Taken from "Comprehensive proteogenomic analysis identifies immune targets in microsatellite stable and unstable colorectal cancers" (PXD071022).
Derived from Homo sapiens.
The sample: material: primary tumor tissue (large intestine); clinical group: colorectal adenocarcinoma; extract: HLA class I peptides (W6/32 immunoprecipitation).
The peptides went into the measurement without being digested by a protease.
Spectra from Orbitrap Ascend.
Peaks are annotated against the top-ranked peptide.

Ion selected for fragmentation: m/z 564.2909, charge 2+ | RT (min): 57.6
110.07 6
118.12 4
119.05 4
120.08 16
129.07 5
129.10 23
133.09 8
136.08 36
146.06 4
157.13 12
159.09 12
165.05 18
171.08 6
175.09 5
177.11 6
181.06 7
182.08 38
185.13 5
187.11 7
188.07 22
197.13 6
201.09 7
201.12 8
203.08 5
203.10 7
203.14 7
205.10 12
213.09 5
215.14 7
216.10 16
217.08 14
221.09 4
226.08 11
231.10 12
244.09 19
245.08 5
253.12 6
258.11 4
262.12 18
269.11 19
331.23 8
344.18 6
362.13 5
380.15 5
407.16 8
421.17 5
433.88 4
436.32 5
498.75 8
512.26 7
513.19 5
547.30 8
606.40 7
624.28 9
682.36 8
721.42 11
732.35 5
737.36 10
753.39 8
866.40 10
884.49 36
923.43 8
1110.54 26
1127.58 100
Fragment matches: [(203.14, "y2"), (331.23, "y3"), (606.40, "y5"), (721.42, "y6"), (884.49, "y7"), (244.09, "b2"), (407.16, "b3"), (185.13, "y2-H2O"), (226.08, "b2-H2O"), (216.10, "a2"), (1127.58, "p"), (120.08, "imm. F"), (136.08, "imm. Y")]
Best match: NEYDFKKAL
Confidence: 99%
Modified residues: none; Elemental formula: C52H78N12O16; Calculated mass: 1126.5659 Da; Precursor error: +1.2 ppm; Backbone bonds with an ion: 5 of 8; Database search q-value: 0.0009; Species: Homo sapiens